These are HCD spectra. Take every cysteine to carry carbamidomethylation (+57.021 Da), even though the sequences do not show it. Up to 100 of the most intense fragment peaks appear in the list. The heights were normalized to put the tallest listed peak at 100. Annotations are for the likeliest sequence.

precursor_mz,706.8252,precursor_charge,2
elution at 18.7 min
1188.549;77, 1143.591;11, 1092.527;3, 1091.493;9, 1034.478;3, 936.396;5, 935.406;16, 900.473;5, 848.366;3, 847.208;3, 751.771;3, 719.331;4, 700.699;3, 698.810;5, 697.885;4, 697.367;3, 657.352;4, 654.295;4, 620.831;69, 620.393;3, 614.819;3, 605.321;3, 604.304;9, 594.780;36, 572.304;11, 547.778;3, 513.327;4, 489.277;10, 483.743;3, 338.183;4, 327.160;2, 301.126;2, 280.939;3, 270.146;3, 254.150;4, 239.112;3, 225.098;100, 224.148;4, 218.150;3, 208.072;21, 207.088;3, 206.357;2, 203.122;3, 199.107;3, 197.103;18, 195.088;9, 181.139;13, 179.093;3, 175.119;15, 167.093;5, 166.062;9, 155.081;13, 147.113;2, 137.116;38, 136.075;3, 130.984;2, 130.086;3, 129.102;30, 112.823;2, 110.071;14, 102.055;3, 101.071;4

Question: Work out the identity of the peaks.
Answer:
  175.119 y1+
  489.277 y4+
  604.304 y5+
  719.331 y6+
  848.366 y7+
  935.406 y8+
  1034.478 y9+
  1091.493 y10+
  1188.549 y11+
  594.780 y11++
  225.098 b2+
  654.295 y12-H2O++
  207.088 b2-H2O+
  197.103 a2+
  155.081 PG internal
  254.150 PGV internal
  101.071 immonium Q
  102.055 immonium E
  110.071 immonium H

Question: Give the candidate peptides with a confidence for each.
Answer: {"SHPGVSEDDQVSR": "99%"}

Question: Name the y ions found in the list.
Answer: y1, y4, y5, y6, y7, y8, y9, y10 and y11.

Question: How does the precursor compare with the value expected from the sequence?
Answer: The error is +2.2 ppm, given a calculated m/z of 706.8237.